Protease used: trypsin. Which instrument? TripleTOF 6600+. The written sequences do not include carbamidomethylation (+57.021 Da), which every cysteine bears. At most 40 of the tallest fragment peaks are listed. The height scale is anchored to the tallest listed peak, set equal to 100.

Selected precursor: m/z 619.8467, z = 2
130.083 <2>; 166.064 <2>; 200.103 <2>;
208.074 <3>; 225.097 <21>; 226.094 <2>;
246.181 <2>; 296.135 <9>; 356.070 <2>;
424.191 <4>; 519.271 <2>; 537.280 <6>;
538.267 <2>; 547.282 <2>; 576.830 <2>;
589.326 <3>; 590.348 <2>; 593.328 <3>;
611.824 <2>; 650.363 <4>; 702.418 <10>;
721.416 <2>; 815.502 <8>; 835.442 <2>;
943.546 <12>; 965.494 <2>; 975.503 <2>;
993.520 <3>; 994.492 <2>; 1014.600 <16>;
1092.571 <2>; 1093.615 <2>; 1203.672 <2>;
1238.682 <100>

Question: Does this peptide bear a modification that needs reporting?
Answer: The answer is no.

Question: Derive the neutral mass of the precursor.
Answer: Evaluating 2 × (m/z − 1.00728) gives 1237.679 Da.

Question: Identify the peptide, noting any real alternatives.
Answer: SHAQILANSAVK 99%

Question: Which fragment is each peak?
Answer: y(2) at 246.181, y(6) at 589.326, y(7) at 702.418, y(8) at 815.502, y(9) at 943.546, y(10) at 1014.600, b(2) at 225.097, b(3) at 296.135, b(4) at 424.191, b(5) at 537.280, b(6) at 650.363, b(8) at 835.442, b(10) at 993.520, b(11) at 1092.571, b(5)-H2O at 519.271, b(10)-H2O at 975.503, prec at 1238.682, internal-AQ at 200.103

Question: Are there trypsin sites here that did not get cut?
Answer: No missed cleavages.

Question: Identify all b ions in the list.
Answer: b2, b3, b4, b5, b6, b8, b10 and b11.